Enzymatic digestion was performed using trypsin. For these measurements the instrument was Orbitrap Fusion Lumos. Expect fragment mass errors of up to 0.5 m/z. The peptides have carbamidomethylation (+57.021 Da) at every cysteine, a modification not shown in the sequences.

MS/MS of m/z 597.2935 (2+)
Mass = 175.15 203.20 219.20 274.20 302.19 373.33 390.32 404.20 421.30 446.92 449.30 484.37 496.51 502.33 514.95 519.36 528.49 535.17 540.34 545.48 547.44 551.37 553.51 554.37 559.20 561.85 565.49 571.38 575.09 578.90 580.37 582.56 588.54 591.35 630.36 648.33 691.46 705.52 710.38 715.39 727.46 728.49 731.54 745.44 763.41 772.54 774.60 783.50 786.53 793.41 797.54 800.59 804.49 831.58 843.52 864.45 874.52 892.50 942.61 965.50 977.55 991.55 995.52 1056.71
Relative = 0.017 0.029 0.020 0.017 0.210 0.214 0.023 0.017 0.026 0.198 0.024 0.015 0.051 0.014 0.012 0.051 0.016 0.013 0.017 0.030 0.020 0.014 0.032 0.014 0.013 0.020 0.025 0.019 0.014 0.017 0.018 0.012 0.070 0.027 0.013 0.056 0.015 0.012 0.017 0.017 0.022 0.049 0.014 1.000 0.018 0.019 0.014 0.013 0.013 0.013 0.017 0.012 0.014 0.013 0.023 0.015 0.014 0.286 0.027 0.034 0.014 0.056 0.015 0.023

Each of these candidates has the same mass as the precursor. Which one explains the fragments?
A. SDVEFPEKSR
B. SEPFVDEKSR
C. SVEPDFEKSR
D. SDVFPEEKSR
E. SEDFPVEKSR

SDVFPEEKSR, labeled D. Match counts for b and y ions: 12 for A, 6 for B, 6 for C, 15 for D and 7 for E.

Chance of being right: 0.99
Interpreted peaks:
203.20  b2
302.19  b3
373.33  y6++ or y3-NH3
390.32  y3
421.30  a4
446.92  y7++
449.30  b4
496.51  y8++
519.36  y4
588.54  precursor-H2O++
648.33  y5
727.46  y6-H2O
728.49  y6-NH3
745.44  y6
892.50  y7